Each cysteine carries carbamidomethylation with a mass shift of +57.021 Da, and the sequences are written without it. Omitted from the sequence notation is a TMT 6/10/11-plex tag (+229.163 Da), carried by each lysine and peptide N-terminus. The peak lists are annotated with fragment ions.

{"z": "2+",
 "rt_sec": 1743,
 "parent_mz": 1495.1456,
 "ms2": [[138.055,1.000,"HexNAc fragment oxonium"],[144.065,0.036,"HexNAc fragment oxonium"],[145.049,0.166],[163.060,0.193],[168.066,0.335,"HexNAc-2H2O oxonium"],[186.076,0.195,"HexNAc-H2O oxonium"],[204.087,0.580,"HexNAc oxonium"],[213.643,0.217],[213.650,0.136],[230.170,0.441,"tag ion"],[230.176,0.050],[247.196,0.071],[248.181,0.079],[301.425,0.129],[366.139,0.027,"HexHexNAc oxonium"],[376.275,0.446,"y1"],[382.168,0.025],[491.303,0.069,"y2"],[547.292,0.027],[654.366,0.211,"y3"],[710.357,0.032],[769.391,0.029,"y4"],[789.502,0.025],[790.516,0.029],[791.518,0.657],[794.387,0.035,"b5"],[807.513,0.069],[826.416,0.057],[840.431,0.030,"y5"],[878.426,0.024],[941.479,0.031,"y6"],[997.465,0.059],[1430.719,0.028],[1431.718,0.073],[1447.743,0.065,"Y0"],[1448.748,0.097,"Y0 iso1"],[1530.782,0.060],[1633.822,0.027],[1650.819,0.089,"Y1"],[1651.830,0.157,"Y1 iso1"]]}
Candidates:
1. N(HexNAc2Hex7)YTADYDK with an M+1 precursor - good
Elemental formula: C117[13C]8H196N14[15N]2O66
Calculated monoisotopic mass: 2987.2682 Da
Backbone bonds with an ion: 6 of 7
Precursor neutral mass: 2988.277 Da (M+1 peak)
Order not shown by the fragments: N1-Y2

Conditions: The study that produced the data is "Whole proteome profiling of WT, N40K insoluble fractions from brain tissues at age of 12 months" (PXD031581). Sample species: Mus musculus. The protease here was trypsin. Spectra were acquired by HCD fragmentation; the instrument was Q Exactive HF.